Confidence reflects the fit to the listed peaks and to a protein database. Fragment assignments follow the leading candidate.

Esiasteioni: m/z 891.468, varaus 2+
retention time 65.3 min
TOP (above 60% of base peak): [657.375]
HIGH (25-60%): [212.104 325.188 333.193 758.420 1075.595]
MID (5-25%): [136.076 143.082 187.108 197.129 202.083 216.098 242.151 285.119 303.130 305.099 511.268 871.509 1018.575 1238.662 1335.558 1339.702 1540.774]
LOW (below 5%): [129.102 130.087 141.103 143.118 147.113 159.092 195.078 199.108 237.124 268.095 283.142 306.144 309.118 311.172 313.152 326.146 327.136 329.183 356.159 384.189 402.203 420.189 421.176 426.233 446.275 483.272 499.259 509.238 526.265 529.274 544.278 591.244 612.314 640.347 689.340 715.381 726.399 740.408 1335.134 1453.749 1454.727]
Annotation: y1+ (147.113), y2+ (333.193), y3+ (446.275), y5+ (657.375), y6+ (758.420), y7+ (871.509), y8+ (1018.575), y9+ (1075.595), y10+ (1238.662), y11+ (1339.702), y12+ (1453.749), y13+ (1540.774), b2+ (143.082), b3+ (242.151), b4+ (329.183), b6+ (544.278), y1-H2O+ (129.102), y1-NH3+ (130.087), y5-NH3+ (640.347), y6-H2O+ (740.408), b4-H2O+ (311.172), b6-H2O+ (526.265), internal VS (187.108), internal TP (199.108), internal SN (202.083), internal PN (212.104), internal NT (216.098), internal SNT-H2O (285.119), internal SNT (303.130), internal TPN (313.152), internal PNL (325.188), internal LTPN (426.233), internal PNLW (511.268), Imm-Y (136.076), Imm-W (159.092)
Likeliest peptide: AAVSNTYGFLTPNLWK, 0.99
Calculated monoisotopic mass: 1780.9148 Da; Share of listed intensity explained: 82%; Cleavages seen: 13 of 15; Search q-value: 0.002; Protein match: Small ribosomal subunit protein uS5 (SMACR_07419, A0A8S8ZMB3); Taxon: Sordaria macrospora; Observed mass: 1780.921 Da; Termini: one end was not made by the enzyme

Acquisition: Species of origin: Sordaria macrospora. Experimental condition: genotype: wild type; medium: SWG medium. The proteins had been digested by trypsin. How were the spectra acquired? On Q Exactive HF, using HCD.